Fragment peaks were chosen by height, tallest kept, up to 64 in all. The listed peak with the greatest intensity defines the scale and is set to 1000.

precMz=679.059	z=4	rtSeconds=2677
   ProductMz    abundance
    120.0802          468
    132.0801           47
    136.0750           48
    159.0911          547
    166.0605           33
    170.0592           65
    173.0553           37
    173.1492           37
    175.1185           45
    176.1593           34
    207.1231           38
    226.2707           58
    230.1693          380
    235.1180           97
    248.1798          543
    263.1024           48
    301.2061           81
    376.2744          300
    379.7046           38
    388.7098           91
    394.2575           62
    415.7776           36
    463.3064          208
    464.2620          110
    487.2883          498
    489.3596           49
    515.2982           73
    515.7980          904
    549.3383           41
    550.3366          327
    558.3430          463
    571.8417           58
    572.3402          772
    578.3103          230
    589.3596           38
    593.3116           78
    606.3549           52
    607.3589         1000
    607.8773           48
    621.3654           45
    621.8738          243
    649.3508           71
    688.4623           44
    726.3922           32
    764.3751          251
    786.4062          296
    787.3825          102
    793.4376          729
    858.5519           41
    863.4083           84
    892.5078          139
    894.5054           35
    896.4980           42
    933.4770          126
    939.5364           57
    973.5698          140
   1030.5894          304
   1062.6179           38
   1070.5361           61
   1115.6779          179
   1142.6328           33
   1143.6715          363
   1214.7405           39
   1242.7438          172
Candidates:
- (tmt)-AYNADFDGDEMNAHFPQSELGR (high)
Mods: a TMT 6/10/11-plex tag on the N-terminus | Theoretical neutral mass: 2712.2077 Da | Intensity explained: 18% | Bond coverage: 8 of 21 | Protein match: DNA-directed RNA polymerase I subunit RPA1 (POLR1A, O95602) | Organism: Homo sapiens | Observed mass: 2712.207 Da | Residues whose order the peaks leave open: Y2-N3, F6-A13, P16-G21
Interpreted peaks:
| m/z | ion |
|---|---|
| 120.08 | immonium F |
| 136.08 | immonium Y |
| 175.12 | y1 |
| 230.17 | tag ion |
| 301.21 | b1 |
| 578.31 | b3 |
| 649.35 | b4 |
| 764.38 | b5 |
| 786.41 | y7 |
| 933.48 | y8 |
| 1070.54 | y9 |

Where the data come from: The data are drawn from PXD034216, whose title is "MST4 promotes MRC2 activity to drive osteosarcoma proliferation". organism=Homo sapiens. Conditions of this sample: strain: SaOS-2; material: osteosarcoma cells; tmt mix: MST4 overexpression and empty vector control, three replicates each. Digestion was done with trypsin. MS instrument: Orbitrap Fusion | fragmentation: HCD.